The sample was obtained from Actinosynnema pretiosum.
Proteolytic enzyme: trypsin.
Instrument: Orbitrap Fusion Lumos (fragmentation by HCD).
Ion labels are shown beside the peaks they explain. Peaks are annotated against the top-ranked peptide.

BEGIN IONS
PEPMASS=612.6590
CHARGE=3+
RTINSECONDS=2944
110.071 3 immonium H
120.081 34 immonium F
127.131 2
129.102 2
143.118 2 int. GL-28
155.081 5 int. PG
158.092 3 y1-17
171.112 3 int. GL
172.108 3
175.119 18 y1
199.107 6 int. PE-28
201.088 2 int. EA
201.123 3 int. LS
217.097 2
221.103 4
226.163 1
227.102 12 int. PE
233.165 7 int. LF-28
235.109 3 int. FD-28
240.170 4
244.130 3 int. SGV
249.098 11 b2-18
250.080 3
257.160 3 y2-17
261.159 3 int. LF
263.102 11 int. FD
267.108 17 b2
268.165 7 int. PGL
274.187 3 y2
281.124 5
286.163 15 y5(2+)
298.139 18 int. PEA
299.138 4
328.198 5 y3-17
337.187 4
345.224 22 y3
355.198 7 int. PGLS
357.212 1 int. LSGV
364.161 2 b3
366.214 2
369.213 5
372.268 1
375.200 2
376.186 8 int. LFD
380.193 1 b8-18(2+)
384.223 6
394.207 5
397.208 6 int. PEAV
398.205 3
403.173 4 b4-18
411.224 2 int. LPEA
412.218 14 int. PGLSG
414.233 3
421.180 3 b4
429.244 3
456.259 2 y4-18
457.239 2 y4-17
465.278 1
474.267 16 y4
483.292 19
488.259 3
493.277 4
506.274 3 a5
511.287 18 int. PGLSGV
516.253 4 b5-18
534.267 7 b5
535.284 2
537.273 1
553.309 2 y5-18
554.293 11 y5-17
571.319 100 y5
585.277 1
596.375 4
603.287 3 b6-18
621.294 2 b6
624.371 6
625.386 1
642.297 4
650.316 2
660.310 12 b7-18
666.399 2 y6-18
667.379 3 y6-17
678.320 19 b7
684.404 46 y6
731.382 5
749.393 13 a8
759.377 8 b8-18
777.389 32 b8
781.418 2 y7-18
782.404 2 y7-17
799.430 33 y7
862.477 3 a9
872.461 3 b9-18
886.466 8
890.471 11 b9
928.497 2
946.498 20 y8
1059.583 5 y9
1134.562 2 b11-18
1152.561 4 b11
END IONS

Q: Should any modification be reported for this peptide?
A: No, there is none to report.

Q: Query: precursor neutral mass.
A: The calculation (m/z − 1.00728) × 3 returns 1834.955 Da.

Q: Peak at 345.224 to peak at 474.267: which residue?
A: Spacing 129.043 -> glutamate (E), residue mass 129.043.

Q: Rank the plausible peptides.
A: EHPGLSGVLFDLPEAVR
Estimated confidence: 0.99

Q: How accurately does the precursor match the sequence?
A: The error is -1.4 ppm, given a calculated m/z of 612.6599.

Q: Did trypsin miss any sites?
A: No.